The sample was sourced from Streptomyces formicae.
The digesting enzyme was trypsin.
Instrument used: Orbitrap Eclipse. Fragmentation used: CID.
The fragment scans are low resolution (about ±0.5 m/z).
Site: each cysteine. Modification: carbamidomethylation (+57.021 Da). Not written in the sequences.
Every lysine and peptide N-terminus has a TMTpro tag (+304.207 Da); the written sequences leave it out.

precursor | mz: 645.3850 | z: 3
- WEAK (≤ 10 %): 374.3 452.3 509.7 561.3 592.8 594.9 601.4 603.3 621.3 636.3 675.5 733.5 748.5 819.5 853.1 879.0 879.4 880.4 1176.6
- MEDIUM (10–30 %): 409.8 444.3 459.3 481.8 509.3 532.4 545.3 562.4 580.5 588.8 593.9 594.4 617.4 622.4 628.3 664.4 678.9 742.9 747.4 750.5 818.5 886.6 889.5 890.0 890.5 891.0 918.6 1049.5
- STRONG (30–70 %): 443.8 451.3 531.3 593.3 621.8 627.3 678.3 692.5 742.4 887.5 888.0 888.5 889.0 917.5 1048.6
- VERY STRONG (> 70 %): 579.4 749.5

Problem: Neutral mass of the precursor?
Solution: Subtract 1.00728 from the m/z and multiply the result by 3: 1933.133 Da.

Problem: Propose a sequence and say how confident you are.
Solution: SLLEAVMHGLQK [0.99]

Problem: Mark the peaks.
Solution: {"451.3": "y1", "579.4": "y2", "692.5": "y3", "749.5": "y4", "886.6": "y5", "443.8": "y5^2+", "509.3": "y6^2+", "747.4": "b4", "374.3": "b4^2+", "818.5": "b5", "917.5": "b6", "459.3": "b6^2+", "1048.6": "b7", "593.3": "b8^2+", "621.8": "b9^2+", "678.3": "b10^2+", "742.4": "b11^2+", "561.3": "y2-H2O", "562.4": "y2-NH3", "675.5": "y3-NH3", "601.4": "b3-NH3", "733.5": "b11-H2O^2+", "452.3": "y1 iso1", "580.5": "y2 iso1", "748.5": "b4 iso1", "750.5": "y4 iso1", "819.5": "b5 iso1", "918.6": "b6 iso1", "1049.5": "b7 iso1"}